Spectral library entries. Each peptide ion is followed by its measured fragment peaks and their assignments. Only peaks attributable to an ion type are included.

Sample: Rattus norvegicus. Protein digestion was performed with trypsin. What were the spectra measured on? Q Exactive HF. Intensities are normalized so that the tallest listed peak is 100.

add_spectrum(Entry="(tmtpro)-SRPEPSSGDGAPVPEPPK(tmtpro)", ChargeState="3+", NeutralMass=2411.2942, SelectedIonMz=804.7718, ms2=[(169.133,5,"int(PV-CO)"),(197.128,2,"int(PV)"),(199.107,4,"int(PE-CO)"),(227.102,7,"int(PE)"),(305.214,2,"whole tag"),(324.155,1,"int(PEP)"),(387.724,1,"b4++"),(451.320,13,"y1+"),(548.373,28,"y2+"),(627.414,1,"y3-H2O+"),(645.425,100,"y3+"),(756.457,4,"y4-H2O+"),(774.448,3,"b4+"),(853.509,2,"y5-H2O+"),(871.520,22,"y5+"),(970.591,1,"y6+"),(1067.642,2,"y7+"),(1217.607,23,"b9+"),(1274.629,17,"b10+"),(1317.671,28,"a11+"),(1327.657,4,"b11-H2O+"),(1345.666,65,"b11+"),(1414.723,1,"a12+"),(1442.718,27,"b12+"),(1513.793,30,"a13+"),(1523.775,1,"b13-H2O+"),(1541.787,40,"b13+"),(1739.885,5,"a15+"),(1767.882,11,"b15+")])
Probability correct: 98%

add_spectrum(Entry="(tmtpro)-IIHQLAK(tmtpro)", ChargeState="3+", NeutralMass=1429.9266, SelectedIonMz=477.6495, ms2=[(110.071,100,"H immonium"),(214.155,4,"int(QL-CO)"),(242.150,1,"int(QL)"),(251.150,3,"int(IH)"),(266.125,6,"int(HQ)"),(305.214,11,"whole tag"),(379.209,3,"int(IHQ)"),(390.304,14,"a1+"),(418.298,64,"b1+"),(450.783,2,"y5++"),(451.320,27,"y1+"),(503.388,5,"a2+"),(522.357,48,"y2+"),(531.382,82,"b2+"),(635.441,29,"y3+"),(640.446,10,"a3+"),(668.441,49,"b3+"),(745.488,7,"y4-H2O+"),(746.473,7,"y4-NH3+"),(763.500,8,"y4+"),(768.504,6,"a4+"),(796.500,27,"b4+"),(900.559,2,"y5+"),(909.583,4,"b5+"),(980.619,1,"b6+")])
Probability correct: 95%

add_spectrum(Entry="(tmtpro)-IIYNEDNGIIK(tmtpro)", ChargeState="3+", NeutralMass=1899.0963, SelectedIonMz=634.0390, ms2=[(136.076,20,"Y immonium"),(144.077,2,"int(NG-CO)"),(172.072,5,"int(NG)"),(216.098,2,"int(NE-CO)"),(226.082,2,"int(NE-H2O)"),(230.077,3,"int(DN)"),(244.093,5,"int(NE)"),(278.113,5,"int(YN)"),(285.156,2,"int(NGI)"),(287.098,5,"int(DNG)"),(305.214,9,"whole tag"),(341.109,2,"int(NED-H2O)"),(359.119,3,"int(NED)"),(390.303,10,"a1+"),(416.141,2,"int(EDNG)"),(418.298,42,"b1+"),(451.320,58,"y1+"),(503.387,3,"a2+"),(522.182,2,"int(YNED)"),(531.382,59,"b2+"),(564.403,100,"y2+"),(666.451,5,"a3+"),(677.488,5,"y3+"),(694.445,39,"b3+"),(734.509,8,"y4+"),(780.493,2,"a4+"),(808.487,26,"b4+"),(848.553,2,"y5+"),(909.535,2,"a5+"),(937.530,15,"b5+"),(1035.532,2,"b6-NH3+"),(1052.558,13,"b6+"),(1166.600,6,"b7+"),(1205.604,12,"b8-H2O+"),(1223.622,51,"b8+")])
Probability correct: 99%